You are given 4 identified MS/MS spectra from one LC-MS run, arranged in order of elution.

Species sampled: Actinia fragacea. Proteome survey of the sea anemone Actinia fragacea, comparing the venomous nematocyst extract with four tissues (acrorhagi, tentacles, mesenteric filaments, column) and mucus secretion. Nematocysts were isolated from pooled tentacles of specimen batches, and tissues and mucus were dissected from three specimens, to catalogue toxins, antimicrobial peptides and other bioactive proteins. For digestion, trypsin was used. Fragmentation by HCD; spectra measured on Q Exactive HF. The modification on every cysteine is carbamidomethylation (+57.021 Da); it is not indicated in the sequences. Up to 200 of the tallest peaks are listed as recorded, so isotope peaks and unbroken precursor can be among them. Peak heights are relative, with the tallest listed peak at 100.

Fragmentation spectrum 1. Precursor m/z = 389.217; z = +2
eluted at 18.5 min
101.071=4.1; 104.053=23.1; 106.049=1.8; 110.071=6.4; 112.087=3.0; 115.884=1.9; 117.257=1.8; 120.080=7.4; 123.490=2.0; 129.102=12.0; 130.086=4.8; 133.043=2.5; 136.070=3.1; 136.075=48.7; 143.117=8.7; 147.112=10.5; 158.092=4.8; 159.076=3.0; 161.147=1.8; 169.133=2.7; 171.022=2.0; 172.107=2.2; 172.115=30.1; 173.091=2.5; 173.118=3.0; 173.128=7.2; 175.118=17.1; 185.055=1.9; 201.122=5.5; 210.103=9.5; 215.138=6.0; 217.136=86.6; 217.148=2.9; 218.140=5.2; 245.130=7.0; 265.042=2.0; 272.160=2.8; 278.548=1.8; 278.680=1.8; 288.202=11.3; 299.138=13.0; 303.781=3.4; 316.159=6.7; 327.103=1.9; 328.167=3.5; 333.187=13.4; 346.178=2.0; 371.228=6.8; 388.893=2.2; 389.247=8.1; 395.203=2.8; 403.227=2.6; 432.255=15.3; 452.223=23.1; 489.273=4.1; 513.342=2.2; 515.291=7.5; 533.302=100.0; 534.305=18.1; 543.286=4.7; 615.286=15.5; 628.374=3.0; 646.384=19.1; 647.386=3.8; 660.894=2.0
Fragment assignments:
- 175.118: y1+ +R
- 333.187: y3+ +AS
- 432.255: y4+ +V
- 533.302: y5+ +T
- 646.384: y6+ +I
- 245.130: b2+ +MI
- 346.178: b3+ +T
- 158.092: y1-NH3+
- 316.159: y3-NH3+
- 515.291: y5-H2O+
- 628.374: y6-H2O+
- 328.167: b3-H2O+
- 217.136: a2+
- 159.076: internal-AS
- 173.128: internal-TV-CO
- 201.122: internal-TV
- 215.138: internal-IT
- 272.160: internal-TVA
- 104.053: M immonium
- 112.087: R-NH3 immonium
- 218.140: a2+ iso1
- 534.305: y5+ iso1
- 647.386: y6+ iso1
Proposed sequence: MITVASR (high, 98%)
Calculated monoisotopic mass: 776.4215 Da
Bonds covered: 5 of 6
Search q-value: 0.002
Neutral mass: 776.419 Da

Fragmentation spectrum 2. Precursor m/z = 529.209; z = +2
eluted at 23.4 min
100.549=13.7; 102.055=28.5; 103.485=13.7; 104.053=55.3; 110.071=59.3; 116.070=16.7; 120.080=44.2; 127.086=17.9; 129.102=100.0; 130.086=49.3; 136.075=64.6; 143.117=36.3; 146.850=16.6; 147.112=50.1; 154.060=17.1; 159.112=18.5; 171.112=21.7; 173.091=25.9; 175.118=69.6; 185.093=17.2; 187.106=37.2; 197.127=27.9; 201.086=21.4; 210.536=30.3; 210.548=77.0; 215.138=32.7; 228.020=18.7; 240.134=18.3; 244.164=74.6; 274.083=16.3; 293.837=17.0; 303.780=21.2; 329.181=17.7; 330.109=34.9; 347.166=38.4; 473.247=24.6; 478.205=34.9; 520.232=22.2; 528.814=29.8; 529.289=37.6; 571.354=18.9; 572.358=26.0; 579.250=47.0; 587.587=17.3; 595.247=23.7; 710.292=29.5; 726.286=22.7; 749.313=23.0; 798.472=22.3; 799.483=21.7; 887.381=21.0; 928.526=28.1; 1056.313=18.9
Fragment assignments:
- 175.118: y1+ +R
- 347.166: y3+ +GD
- 478.205: y4+ +M
- 579.250: y5+ +T
- 710.292: y6+ +M
- 201.086: b2+ +EA
- 330.109: b3-H2O+
- 102.055: a1+
- 173.091: a2+
- 104.053: M immonium
Proposed sequence: EAM[Oxidation]MTMGDR (fairly high, 85%); or EAMM[Oxidation]TMGDR (very low, 10%)
Calculated monoisotopic mass: 1056.4038 Da
Bonds covered: 6 of 8
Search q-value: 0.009
Neutral mass: 1056.403 Da

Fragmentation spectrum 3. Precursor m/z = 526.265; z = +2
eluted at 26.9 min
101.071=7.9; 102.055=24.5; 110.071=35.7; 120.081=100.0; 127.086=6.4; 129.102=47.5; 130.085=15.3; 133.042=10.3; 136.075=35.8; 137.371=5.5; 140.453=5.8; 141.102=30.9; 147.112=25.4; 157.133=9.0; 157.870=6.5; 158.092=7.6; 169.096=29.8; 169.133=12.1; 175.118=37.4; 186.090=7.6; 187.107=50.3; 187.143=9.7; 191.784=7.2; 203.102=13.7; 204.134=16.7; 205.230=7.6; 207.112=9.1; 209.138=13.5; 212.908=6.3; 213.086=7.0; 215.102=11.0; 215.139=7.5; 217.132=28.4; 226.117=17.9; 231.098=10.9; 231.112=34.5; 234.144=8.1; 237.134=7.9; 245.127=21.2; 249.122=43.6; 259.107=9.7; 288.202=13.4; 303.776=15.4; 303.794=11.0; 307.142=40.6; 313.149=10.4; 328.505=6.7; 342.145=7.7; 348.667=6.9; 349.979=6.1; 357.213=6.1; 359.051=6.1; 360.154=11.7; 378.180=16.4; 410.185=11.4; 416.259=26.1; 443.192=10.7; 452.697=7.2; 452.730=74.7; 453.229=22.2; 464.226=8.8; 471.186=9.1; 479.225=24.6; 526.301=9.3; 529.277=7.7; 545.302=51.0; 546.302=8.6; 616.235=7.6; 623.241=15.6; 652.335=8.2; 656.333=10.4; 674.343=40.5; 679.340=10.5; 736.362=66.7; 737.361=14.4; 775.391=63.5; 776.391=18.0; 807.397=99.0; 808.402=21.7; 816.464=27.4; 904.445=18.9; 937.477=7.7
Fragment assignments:
- 147.112: y1+ +K
- 307.142: y2+ +C
- 378.180: y3+ +A
- 479.225: y4+ +T
- 679.340: y6+ +SI
- 736.362: y7+ +G
- 807.397: y8+ +A
- 904.445: y9+ +P
- 452.730: y9++
- 245.127: b2+ +FP
- 674.343: b7+
- 129.102: y1-H2O+
- 130.085: y1-NH3+
- 656.333: b7-H2O+
- 217.132: a2+
- 226.117: internal-PAG
- 313.149: internal-PAGS
- 120.081: F immonium
- 133.042: C(cam) immonium
- 453.229: y9++ iso1
- 737.361: y7+ iso1
- 808.402: y8+ iso1
Proposed sequence: FPAGSITACK (high, 99%)
Calculated monoisotopic mass: 1050.5168 Da
Bonds covered: 8 of 9
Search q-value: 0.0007
Neutral mass: 1050.515 Da

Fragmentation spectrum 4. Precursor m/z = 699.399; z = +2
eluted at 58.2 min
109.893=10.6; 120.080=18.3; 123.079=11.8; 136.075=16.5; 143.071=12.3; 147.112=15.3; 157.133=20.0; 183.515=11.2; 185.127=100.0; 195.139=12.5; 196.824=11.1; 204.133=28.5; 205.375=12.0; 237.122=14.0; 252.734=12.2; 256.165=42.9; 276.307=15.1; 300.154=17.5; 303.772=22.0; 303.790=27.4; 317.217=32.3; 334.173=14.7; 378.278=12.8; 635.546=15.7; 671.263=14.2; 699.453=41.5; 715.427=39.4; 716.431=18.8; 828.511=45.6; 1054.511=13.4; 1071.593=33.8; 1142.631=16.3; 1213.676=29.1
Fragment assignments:
- 147.112: y1+ +K
- 204.133: y2+ +G
- 317.217: y3+ +I
- 715.427: y7+
- 828.511: y8+ +I
- 1071.593: y10+ +NE
- 1142.631: y11+ +A
- 1213.676: y12+ +A
- 185.127: b2+ +IA
- 256.165: b3+ +A
- 157.133: a2+
- 300.154: internal-EIG
- 716.431: y7+ iso1
Proposed sequence: IAAANEIGELVIGK (high, 99%)
Calculated monoisotopic mass: 1396.7926 Da
Bonds covered: 8 of 13
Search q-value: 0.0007
Neutral mass: 1396.783 Da